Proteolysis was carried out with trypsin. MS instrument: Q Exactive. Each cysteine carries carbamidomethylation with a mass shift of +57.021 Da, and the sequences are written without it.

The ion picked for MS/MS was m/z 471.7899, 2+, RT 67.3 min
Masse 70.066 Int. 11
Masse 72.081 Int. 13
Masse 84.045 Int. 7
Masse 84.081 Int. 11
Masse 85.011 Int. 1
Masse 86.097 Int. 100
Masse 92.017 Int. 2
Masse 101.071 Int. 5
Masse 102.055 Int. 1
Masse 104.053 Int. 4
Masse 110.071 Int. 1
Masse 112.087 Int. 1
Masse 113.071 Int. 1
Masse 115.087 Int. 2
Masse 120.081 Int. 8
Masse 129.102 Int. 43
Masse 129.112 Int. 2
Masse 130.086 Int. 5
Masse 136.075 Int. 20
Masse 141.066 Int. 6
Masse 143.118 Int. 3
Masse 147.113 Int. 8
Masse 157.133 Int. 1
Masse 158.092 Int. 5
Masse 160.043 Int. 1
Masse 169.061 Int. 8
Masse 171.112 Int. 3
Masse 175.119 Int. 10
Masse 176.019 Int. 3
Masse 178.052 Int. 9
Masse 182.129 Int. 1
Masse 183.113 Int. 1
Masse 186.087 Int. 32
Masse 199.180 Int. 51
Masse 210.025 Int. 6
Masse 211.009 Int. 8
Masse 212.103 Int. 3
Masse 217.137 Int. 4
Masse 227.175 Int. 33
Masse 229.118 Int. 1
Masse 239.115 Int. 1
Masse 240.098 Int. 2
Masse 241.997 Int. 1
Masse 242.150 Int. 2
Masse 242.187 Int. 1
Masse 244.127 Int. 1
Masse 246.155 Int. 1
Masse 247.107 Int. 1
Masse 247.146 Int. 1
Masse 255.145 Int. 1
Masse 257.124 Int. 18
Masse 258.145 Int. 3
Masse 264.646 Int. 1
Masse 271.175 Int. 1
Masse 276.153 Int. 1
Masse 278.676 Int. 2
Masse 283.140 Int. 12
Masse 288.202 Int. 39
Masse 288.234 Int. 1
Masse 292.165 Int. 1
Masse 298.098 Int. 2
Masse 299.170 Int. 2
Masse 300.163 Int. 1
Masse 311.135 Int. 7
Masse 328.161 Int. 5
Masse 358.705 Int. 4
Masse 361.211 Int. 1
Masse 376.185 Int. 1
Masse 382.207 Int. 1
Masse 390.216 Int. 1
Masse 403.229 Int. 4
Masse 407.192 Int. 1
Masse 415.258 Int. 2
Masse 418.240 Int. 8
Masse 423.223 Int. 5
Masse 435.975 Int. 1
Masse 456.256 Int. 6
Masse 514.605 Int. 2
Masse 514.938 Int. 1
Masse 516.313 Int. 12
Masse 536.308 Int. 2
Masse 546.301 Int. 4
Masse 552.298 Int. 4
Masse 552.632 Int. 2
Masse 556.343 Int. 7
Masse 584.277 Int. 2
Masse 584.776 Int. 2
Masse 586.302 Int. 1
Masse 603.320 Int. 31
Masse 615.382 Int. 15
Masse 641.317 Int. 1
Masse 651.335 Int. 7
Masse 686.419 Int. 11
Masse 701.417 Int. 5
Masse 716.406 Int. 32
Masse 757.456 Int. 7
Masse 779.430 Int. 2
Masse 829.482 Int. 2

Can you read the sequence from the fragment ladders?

For precursor m/z 471.7899 and charge 2+: neutral mass 941.565 Da.

The y series goes from the C-terminus, and its starting value is water plus a proton (19.018):
y1 175.119: +156.101 = R
y 418.240: +243.121 = a gap that fits D + K, or R + S (order open)
y 546.301: +128.061 = Q
y 603.320: +57.019 = G
y 716.406: +113.086 = L/I
y 829.482: +113.076 = L/I
Delta (MH+ - last y): 113.09 = L/I

What the steps support is LLLGQ(243.121 Da)R; they leave the rest open. Any L could be I.

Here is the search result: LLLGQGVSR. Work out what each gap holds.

243.121 Da is GVS, whose residues add up to 243.122.
Peptide mass: 941.566 Da (calculated).

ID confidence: 0.98
Matched peaks: 72.081 -> imm V, 84.045 -> imm Q-NH3, 86.097 -> imm L/I, 101.071 -> imm Q, 112.087 -> imm R-NH3, 129.112 -> imm R, 143.118 -> internal LG-CO, 158.092 -> y1-NH3, 171.112 -> internal LG, 175.119 -> y1, 199.180 -> a2, 227.175 -> b2, 244.127 -> internal GVS, 264.646 -> y5-H2O^2, 299.170 -> internal LGQ, 358.705 -> y7^2, 418.240 -> y4, 546.301 -> y5, 603.320 -> y6, 716.406 -> y7, 829.482 -> y8
Likely interfering peptide: ANAAVIDLR (2+), giving 186.087 -> b2, 257.124 -> b3, 288.202 -> y2, 328.161 -> b4, 403.229 -> y3, 516.313 -> y4, 615.382 -> y5, 686.419 -> y6, 757.456 -> y7